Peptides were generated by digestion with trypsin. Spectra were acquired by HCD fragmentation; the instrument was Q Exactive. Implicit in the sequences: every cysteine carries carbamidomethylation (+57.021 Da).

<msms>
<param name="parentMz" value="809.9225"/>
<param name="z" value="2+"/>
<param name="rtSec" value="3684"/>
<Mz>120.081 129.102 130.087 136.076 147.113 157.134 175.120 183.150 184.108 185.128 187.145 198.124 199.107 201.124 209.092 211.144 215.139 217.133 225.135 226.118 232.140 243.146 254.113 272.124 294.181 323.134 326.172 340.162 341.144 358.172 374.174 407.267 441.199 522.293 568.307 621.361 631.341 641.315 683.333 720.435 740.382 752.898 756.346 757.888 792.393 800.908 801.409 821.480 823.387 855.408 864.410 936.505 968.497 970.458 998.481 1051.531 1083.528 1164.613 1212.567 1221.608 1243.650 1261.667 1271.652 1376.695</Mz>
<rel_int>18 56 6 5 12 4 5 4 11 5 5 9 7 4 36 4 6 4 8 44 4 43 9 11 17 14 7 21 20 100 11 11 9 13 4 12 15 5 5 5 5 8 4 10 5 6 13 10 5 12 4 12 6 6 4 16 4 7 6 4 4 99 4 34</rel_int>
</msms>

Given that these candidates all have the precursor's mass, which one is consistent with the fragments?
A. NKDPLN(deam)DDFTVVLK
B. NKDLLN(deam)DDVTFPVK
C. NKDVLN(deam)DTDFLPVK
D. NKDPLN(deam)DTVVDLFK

D

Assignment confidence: near certain, 99%
Peak assignments: 120.081 = F immonium; 129.102 = y(1)-H2O; 130.087 = y(1)-NH3; 147.113 = y(1); 183.150 = int(PL-CO); 201.124 = int(TV); 211.144 = int(PL); 225.135 = b(2)-H2O; 226.118 = b(2)-NH3; 243.146 = b(2); 294.181 = y(2); 326.172 = int(DPL); 340.162 = b(3)-H2O; 341.144 = b(3)-NH3; 358.172 = b(3); 407.267 = y(3); 441.199 = b(8)-H2O^2; 522.293 = y(4); 568.307 = b(5); 621.361 = y(5); 631.341 = y(11)^2; 641.315 = int(PLN(deam)DTV); 683.333 = b(6); 720.435 = y(6); 752.898 = y(13)^2; 800.908 = parent-H2O^2; 801.409 = parent-NH3^2; 821.480 = y(7); 936.505 = y(8); 998.481 = b(9); 1051.531 = y(9); 1164.613 = y(10); 1212.567 = b(11); 1243.650 = y(11)-H2O; 1261.667 = y(11); 1376.695 = y(12)